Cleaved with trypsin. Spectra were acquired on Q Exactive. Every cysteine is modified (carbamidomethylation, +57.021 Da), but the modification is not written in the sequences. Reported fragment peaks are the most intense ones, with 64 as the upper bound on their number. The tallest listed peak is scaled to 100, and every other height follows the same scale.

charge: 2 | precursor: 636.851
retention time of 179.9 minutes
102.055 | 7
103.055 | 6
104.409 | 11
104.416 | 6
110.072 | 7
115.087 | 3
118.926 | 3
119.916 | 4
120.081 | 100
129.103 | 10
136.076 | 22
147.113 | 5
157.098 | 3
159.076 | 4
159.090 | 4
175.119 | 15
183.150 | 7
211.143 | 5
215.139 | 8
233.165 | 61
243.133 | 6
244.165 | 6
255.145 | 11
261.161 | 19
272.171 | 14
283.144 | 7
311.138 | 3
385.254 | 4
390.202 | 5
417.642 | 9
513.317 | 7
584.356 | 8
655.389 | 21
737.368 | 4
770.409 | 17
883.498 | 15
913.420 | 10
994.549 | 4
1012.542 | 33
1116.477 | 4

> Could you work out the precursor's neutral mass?
1271.687 Da. Working: subtract the proton mass 1.00728 from the m/z, then multiply by 2.

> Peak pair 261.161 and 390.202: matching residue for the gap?
The separation is 129.041, consistent with glutamate (E) at residue mass 129.043.

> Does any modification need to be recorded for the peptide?
None.

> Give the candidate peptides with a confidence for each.
FIELDAAQLPR [0.99]

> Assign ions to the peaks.
175.119 [y1] | 272.171 [y2] | 385.254 [y3] | 513.317 [y4] | 584.356 [y5] | 655.389 [y6] | 770.409 [y7] | 883.498 [y8] | 1012.542 [y9] | 261.161 [b2] | 390.202 [b3] | 255.145 [y2-NH3] | 233.165 [a2] | 183.150 [LP-CO internal] | 211.143 [LP internal] | 215.139 [IE-CO internal] | 243.133 [IE internal] | 102.055 [immonium E] | 120.081 [immonium F]

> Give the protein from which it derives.
Lipoprotein (L490_3984, A0ABR4RAB7), residues 175 to 185.